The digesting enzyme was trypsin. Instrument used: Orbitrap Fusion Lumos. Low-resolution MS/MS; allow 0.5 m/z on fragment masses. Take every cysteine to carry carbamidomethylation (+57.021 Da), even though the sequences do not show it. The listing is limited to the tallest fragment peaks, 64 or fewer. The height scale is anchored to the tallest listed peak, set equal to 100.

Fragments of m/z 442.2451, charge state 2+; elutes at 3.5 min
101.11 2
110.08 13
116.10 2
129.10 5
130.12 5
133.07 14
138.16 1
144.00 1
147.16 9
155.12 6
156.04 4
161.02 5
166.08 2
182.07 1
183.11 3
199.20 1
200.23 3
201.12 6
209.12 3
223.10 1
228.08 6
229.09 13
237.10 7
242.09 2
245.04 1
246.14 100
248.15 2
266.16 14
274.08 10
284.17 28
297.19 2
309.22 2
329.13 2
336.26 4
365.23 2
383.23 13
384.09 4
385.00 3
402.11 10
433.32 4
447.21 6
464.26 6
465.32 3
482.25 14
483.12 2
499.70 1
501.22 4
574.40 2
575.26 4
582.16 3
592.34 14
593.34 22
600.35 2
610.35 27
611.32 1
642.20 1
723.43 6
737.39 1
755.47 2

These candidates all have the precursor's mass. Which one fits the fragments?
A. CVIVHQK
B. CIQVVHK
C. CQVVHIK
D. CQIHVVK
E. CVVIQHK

Answer: B
b and y ion matches: 3 for A, 12 for B, 3 for C, 7 for D and 5 for E.

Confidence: 99%
Peak labels: H immonium 110.08, y1-H2O 129.10, y1-NH3 130.12, a1 133.07, y1 147.16, a2 246.14, y2-H2O 266.16, b2 274.08, y2 284.17, y3 383.23, b3 402.11, parent-H2O++ 433.32, y4-H2O 464.26, y4 482.25, y4 13C 483.12, b4 501.22, y5-H2O 592.34, y5-NH3 593.34, b5 600.35, y5 610.35, y5 13C 611.32, y6 723.43, b6 737.39